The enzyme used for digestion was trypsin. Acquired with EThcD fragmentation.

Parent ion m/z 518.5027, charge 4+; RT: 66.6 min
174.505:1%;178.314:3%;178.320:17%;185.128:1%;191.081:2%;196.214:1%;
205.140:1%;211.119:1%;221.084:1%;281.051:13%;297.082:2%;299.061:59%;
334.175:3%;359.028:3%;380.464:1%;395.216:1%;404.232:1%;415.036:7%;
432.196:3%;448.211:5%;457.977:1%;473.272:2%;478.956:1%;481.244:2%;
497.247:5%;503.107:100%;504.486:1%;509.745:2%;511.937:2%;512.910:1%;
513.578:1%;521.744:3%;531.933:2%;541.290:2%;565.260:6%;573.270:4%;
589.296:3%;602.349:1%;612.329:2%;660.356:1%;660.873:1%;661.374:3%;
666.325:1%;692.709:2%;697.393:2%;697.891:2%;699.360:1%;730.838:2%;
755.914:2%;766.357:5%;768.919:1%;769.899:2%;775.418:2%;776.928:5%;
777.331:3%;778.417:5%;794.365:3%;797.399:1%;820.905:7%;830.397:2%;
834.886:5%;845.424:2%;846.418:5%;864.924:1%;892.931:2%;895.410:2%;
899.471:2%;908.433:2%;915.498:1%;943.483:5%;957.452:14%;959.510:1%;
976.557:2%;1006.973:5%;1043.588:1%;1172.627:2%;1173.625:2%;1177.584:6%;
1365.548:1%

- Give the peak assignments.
  448.211 = y4, 573.270 = y10++, 432.196 = z4, 794.365 = z7, 895.410 = z8, 521.744 = z9++, 565.260 = z10++, 730.838 = z13++, 766.357 = z14++, 834.886 = z15++, 404.232 = c3, 541.290 = c4, 612.329 = c5, 699.360 = c6, 830.397 = c7, 943.483 = c8, 1177.584 = c10, 589.296 = c10++, 820.905 = c14++, 892.931 = c16++, 957.452 = c17++

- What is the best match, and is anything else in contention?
  LC[+57.0215]LHASMLSFTHPQSGER (99%)

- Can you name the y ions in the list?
  y4 and y10.

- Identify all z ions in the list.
  z4, z7, z8, z9, z10, z13, z14 and z15.

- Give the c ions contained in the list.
  c3, c4, c5, c6, c7, c8, c10, c14, c16 and c17.